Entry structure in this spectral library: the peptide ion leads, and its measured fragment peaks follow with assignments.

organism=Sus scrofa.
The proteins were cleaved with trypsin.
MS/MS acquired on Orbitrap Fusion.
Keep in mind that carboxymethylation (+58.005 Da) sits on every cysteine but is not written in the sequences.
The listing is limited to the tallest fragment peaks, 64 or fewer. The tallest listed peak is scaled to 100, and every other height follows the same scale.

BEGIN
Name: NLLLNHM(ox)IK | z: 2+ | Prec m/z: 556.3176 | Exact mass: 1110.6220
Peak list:
> 110.07/9 <H immonium>
> 120.08/6
> 129.10/19 <y1-H2O>
> 130.09/8 <y1-NH3>
> 136.08/11
> 141.10/6
> 147.11/14 <y1>
> 155.12/8
> 169.10/8
> 171.08/4
> 171.11/6
> 173.50/9
> 175.12/9
> 183.11/15
> 199.18/10 <int(LL-CO)>
> 200.14/100 <a2>
> 201.13/5
> 227.18/6 <int(LL)>
> 228.14/51 <b2>
> 240.14/5
> 252.11/5 <int(NH)>
> 260.20/5 <y2>
> 282.18/5
> 285.10/4 <int(HM(ox))>
> 287.21/4
> 324.20/5 <b3-NH3>
> 328.15/7
> 329.19/5
> 341.22/31 <b3>
> 343.24/4 <y3-CH4SO>
> 386.22/5 <y6^2+>
> 399.15/5 <int(NHM(ox))>
> 407.24/12 <y3>
> 410.76/4 <y7-CH4SO^2+>
> 442.76/11 <y7^2+>
> 448.24/4
> 450.29/5
> 472.29/6
> 478.29/4
> 480.30/6 <y4-CH4SO>
> 482.77/4
> 499.30/7 <y8^2+>
> 509.32/6
> 512.24/7 <int(LNHM(ox))>
> 544.30/18 <y4>
> 561.32/5
> 577.32/4
> 594.34/12 <y5-CH4SO>
> 625.32/13
> 641.32/5 <y5-NH3>
> 658.35/24 <y5>
> 674.40/4
> 690.40/4
> 707.43/30 <y6-CH4SO>
> 727.38/7
> 738.41/4
> 754.41/5 <y6-NH3>
> 771.43/40 <y6>
> 773.42/11
> 781.41/9
> 803.49/6
> 820.52/35 <y7-CH4SO>
> 884.52/30 <y7>
> 943.52/5
END
Estimated probability: 99%